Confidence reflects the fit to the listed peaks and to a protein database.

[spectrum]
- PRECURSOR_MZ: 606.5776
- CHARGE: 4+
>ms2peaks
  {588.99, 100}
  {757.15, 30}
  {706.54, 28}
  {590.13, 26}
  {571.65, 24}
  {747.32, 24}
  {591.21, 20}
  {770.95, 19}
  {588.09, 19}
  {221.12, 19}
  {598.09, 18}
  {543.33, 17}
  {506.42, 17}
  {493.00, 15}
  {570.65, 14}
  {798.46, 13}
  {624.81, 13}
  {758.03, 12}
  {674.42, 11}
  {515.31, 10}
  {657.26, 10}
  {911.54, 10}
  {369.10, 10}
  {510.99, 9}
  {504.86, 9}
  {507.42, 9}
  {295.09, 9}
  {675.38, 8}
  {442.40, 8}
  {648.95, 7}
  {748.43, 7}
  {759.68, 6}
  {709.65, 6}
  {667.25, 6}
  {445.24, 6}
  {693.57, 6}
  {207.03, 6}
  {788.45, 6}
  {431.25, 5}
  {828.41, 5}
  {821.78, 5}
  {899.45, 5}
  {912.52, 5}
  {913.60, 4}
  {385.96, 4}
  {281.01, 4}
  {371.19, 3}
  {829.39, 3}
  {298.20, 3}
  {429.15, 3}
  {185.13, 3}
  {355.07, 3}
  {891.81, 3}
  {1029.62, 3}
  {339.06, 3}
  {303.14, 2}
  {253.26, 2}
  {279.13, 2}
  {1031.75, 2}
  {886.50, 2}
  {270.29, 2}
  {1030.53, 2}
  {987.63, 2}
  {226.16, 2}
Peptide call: IALQDKEITS[+27.9949]VLSNLHESNKR
Estimated probability: 0.60
Other possibilities: IALQDKEITSVLS[+27.9949]NLHESNKR (0.10); IALQDKEIT[+27.9949]SVLSNLHESNKR (0.10)
The site of the modification is ambiguous.
Source protein: Transcription regulatory protein SNF12 (SNF12, P53628) | Location: 480-500
Annotation for the first candidate: 303.14 [y(2)], 442.40 [y(7)^2], 648.95 [y(11)^2], 706.54 [y(12)^2], 757.15 [y(13)^2], 747.32 [y(19)^3], 185.13 [b(2)], 298.20 [b(3)], 798.46 [b(7)], 911.54 [b(8)], 270.29 [a(3)], 770.95 [b(14)^2 or y(20)^3], 912.52 [b(8) isotope]

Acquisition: Sample from Saccharomyces cerevisiae. Conditions of this sample: material: Snf2-GFP affinity purification; extract: GFP nanobody pull-down, in-gel trypsin digest. Protease used: trypsin. The peptides were measured on Orbitrap Fusion. Low-resolution MS/MS; allow 0.5 m/z on fragment masses.